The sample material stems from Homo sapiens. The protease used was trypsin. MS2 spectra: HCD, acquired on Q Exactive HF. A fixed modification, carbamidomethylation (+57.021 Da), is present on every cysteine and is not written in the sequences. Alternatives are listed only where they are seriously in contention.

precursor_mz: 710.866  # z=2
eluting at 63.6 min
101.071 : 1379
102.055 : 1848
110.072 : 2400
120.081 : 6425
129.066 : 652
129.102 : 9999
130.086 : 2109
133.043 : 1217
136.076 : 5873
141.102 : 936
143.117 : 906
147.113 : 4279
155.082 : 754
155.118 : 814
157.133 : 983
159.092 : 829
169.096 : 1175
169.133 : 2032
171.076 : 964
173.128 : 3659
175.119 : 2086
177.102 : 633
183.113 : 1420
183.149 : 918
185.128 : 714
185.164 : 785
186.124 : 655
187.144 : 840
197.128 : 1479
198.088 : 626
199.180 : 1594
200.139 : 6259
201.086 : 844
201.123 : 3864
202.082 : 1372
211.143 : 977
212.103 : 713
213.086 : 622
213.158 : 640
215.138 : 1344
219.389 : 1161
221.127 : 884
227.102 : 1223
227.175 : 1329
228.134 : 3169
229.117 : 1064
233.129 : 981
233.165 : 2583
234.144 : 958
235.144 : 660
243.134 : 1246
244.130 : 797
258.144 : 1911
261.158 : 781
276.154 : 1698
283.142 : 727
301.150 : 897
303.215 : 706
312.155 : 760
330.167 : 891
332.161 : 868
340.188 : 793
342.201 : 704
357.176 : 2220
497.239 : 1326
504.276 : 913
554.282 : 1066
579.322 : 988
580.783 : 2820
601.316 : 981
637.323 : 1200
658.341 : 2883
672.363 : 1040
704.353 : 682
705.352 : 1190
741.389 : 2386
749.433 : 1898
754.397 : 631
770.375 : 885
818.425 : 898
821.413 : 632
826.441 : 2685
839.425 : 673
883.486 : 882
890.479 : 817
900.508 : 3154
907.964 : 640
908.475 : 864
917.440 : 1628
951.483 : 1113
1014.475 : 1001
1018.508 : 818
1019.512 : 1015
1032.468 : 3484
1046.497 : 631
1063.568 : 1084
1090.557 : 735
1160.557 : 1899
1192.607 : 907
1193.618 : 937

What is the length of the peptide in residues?
Residue count: 12.

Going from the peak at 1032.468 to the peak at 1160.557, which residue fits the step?
Here the gap is 128.089, a match for lysine (K) with its residue mass of 128.095.

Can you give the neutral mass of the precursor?
Neutral mass: 1419.717 Da; formula: (m/z − 1.00728) × 2.

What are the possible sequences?
  FLKDCVGPEVEK (0.90)

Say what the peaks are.
102.055 is imm. E; 120.081 is imm. F; 129.102 is y1-H2O; 130.086 is y1-NH3; 133.043 is imm. C(cam); 147.113 is y1; 233.165 is a2; 258.144 is y2-H2O; 261.158 is b2; 276.154 is y2; 504.276 is b4; 580.783 is y10²⁺; 601.316 is y5; 637.323 is y11²⁺; 658.341 is y6; 917.440 is b8; 1032.468 is y9; 1046.497 is b9; 1160.557 is y10

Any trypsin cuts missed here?
1, on the C-terminal side of K3.

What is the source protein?
Phosphoglycerate kinase 1 (PGK1, P00558), residues 95 to 106.